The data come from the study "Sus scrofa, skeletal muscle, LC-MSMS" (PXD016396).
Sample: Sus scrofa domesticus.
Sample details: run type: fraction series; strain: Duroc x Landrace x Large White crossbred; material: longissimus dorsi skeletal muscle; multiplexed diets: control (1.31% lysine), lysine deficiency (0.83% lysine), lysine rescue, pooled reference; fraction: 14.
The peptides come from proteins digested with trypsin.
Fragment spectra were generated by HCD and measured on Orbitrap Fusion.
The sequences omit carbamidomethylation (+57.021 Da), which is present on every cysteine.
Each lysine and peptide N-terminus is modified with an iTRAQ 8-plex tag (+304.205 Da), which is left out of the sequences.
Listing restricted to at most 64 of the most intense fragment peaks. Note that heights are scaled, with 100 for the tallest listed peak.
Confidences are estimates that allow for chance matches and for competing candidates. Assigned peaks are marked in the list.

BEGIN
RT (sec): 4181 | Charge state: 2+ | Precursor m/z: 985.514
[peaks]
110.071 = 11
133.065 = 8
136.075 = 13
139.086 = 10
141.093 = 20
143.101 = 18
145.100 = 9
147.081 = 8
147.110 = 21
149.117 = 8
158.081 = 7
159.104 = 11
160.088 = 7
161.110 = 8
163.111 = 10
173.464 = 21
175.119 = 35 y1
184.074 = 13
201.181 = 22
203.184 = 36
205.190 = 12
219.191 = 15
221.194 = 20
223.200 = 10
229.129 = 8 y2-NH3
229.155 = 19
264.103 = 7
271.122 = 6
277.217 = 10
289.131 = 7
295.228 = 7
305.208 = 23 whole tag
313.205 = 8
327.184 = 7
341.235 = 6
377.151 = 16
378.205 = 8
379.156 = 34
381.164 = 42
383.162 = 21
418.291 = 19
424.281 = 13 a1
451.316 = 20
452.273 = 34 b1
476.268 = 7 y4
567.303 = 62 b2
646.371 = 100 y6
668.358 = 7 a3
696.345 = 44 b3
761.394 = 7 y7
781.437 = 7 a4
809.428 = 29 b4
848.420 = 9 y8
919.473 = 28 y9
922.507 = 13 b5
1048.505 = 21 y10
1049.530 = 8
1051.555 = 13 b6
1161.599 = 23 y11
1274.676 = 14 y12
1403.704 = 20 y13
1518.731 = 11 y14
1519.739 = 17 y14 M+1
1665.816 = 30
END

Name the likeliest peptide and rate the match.
FDEILEASDGIMVAR
Estimated confidence: near certain, 99%

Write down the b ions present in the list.
b1, b2, b3, b4, b5 and b6.